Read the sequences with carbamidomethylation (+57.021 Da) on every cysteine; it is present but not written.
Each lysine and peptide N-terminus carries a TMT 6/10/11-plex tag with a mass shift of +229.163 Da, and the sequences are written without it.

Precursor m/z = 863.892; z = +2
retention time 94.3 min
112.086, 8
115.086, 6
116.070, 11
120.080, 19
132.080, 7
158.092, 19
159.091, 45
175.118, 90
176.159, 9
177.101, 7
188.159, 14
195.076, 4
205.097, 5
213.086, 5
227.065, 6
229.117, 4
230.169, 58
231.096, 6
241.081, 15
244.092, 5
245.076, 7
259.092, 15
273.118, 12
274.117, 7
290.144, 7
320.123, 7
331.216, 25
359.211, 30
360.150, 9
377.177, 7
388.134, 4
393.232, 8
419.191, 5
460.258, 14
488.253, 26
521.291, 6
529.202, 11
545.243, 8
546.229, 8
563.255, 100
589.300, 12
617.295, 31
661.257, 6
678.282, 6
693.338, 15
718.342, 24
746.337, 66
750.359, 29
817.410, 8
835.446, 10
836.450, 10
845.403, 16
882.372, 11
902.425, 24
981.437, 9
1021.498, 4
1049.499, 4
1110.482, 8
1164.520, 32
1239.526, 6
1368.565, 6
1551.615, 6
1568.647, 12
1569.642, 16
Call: EEEEVGFDWSDR
Confidence in the match: firm, 99%
Other possibilities: -
Molecular formula: C72[13C]4H108N17[15N]O28; Backbone bonds with an ion: 11 of 11; From protein: Plectin (PLEC, Q15149); Position in protein: 773-784; Residues the ladder does not order: none
Fragment assignments:
* 112.09 = Imm-R-NH3
* 120.08 = Imm-F
* 158.09 = y1-NH3+
* 159.09 = Imm-W
* 175.12 = y1+
* 177.10 = int GF-CO
* 205.10 = int GF
* 229.12 = int EV
* 230.17 = intact tag
* 231.10 = int EE-CO
* 241.08 = int EE-H2O
* 259.09 = int EE
* 273.12 = y2-NH3+
* 274.12 = int WS
* 290.14 = y2+
* 320.12 = int GFD
* 331.22 = a1+
* 359.21 = b1+
* 360.15 = y3-NH3+
* 377.18 = y3+
* 388.13 = int EEE
* 419.19 = int VGFD
* 460.26 = a2+
* 488.25 = b2+
* 545.24 = y4-H2O+
* 546.23 = y4-NH3+
* 563.26 = y4+
* 589.30 = a3+
* 617.30 = b3+
* 661.26 = y5-NH3+
* 678.28 = y5+
* 718.34 = a4+
* 746.34 = b4+
* 817.41 = a5+
* 845.40 = b5+
* 882.37 = y7+
* 902.43 = b6+
* 981.44 = y8+
* 1021.50 = a7+
* 1049.50 = b7+
* 1110.48 = y9+
* 1164.52 = b8+
* 1239.53 = y10+
* 1368.57 = y11+

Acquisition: Source organism: Homo sapiens. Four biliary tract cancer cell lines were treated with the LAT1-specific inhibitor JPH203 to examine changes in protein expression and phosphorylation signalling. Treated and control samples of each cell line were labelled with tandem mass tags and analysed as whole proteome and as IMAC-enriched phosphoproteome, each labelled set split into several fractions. Sample details: strain: KKU-100; material: biliary tract cancer cells; extract: whole proteome. Proteolysis: trypsin. The instrument was Q Exactive.